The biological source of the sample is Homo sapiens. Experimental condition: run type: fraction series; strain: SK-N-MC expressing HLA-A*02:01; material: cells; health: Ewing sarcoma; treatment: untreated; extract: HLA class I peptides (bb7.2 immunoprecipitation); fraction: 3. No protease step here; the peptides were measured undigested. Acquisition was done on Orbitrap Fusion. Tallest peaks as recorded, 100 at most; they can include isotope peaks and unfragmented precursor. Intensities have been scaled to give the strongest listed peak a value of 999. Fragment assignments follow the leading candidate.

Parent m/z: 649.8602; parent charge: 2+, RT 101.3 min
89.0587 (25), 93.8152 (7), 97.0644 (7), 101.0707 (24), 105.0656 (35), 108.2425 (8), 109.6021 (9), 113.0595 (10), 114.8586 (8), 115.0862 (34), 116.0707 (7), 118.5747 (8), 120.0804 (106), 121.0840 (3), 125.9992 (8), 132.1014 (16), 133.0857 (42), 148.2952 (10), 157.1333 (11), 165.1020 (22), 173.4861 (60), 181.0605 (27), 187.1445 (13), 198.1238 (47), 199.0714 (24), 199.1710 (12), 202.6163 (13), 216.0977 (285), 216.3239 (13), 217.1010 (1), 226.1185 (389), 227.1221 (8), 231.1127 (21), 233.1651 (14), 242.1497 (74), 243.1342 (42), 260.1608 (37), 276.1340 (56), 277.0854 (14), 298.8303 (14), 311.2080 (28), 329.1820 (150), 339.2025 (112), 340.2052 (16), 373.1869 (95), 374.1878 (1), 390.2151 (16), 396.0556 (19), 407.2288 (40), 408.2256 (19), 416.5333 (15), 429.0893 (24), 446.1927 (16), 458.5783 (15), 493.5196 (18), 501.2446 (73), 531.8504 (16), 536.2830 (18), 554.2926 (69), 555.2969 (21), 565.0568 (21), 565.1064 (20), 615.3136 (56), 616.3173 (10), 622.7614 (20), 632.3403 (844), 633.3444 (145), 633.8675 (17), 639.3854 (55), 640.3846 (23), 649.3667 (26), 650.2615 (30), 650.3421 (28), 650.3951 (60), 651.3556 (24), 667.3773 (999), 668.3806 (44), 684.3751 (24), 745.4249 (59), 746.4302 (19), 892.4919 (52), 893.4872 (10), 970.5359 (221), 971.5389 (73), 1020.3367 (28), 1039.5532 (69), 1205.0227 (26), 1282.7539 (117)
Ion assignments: immonium Q = 101.0707, immonium F = 120.0804, immonium F M+1 = 121.0840, y1 = 132.1014, internal PQ-CO = 198.1238, b2-NH3 = 199.0714, b2 = 216.0977, b2 M+1 = 217.1010, internal PQ = 226.1185, internal PQ M+1 = 227.1221, y2-H2O = 242.1497, y2-NH3 = 243.1342, y2 = 260.1608, internal QF = 276.1340, b3 = 329.1820, internal QLP = 339.2025, internal QLP M+1 = 340.2052, internal PQF = 373.1869, internal PQF M+1 = 374.1878, y3 = 407.2288, b4-H2O = 408.2256, internal PQFQ = 501.2446, b5-H2O = 536.2830, b5 = 554.2926, b5 M+1 = 555.2969, y5-NH3 = 615.3136, y5-NH3 M+1 = 616.3173, y5 = 632.3403, y5 M+1 = 633.3444, a6 = 639.3854, a6 M+1 = 640.3846, b6 = 667.3773, b6 M+1 = 668.3806, y6 = 745.4249, y6 M+1 = 746.4302, b8 = 892.4919, b8 M+1 = 893.4872, y8 = 970.5359, y8 M+1 = 971.5389, b9 = 1039.5532
ID: SQLPQIPQFQL
Estimated probability: 99%
Mods: none; Formula: C60H95N15O17; Theoretical neutral mass: 1297.7030 Da; Cleavages seen: 7 of 10; Source protein: Trinucleotide repeat-containing gene 6B protein (TNRC6B, Q9UPQ9); Position in protein: 1270-1280; Taxon: Homo sapiens; Order not fixed by the main ion series: S1-Q2, P4-Q5, P7-Q8